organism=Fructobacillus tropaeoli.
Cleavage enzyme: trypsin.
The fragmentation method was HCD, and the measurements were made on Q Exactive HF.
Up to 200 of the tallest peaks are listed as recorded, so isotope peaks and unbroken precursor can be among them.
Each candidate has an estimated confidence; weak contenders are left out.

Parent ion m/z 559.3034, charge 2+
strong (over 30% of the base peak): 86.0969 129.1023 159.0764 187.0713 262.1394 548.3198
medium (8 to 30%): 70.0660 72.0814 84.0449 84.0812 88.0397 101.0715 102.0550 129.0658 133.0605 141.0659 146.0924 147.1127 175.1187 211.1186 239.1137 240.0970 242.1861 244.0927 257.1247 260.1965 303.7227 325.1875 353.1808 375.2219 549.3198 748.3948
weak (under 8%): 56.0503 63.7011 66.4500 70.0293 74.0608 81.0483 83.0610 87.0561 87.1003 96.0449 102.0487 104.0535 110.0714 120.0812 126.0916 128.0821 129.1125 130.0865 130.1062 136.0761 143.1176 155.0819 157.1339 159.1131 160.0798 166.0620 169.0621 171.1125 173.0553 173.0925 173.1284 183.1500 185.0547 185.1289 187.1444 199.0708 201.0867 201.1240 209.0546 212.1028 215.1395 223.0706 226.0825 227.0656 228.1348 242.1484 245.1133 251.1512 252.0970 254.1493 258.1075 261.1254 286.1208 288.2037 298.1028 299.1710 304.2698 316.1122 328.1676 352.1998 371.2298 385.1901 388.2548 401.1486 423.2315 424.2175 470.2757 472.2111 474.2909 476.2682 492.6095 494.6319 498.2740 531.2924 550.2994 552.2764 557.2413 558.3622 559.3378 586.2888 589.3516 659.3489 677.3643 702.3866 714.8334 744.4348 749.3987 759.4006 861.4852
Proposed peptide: QQIAEPYIR (secure, 99%)
Mods: none | Calculated mass: 1116.5928 Da | Mass error: -0.5 ppm | Intensity explained: 35% | Bonds covered: 6 of 8 | Organism: Fructobacillus tropaeoli | Measured neutral mass: 1116.592 Da
Ion assignments:
m/z 70.0660: immonium P
m/z 84.0449: immonium E-H2O
m/z 86.0969: immonium L/I
m/z 87.1003: immonium L/I M+1
m/z 101.0715: a1
m/z 102.0550: immonium E
m/z 129.1125: immonium R
m/z 136.0761: immonium Y
m/z 175.1187: y1
m/z 239.1137: b2-H2O
m/z 240.0970: b2-NH3
m/z 257.1247: b2
m/z 288.2037: y2
m/z 352.1998: b3-H2O
m/z 353.1808: b3-NH3
m/z 423.2315: b4-H2O
m/z 424.2175: b4-NH3
m/z 531.2924: y4-NH3
m/z 548.3198: y4
m/z 549.3198: y4 M+1
m/z 550.2994: precursor-H2O++
m/z 552.2764: b5-H2O
m/z 659.3489: y5-H2O
m/z 677.3643: y5
m/z 748.3948: y6
m/z 749.3987: y6 M+1
m/z 861.4852: y7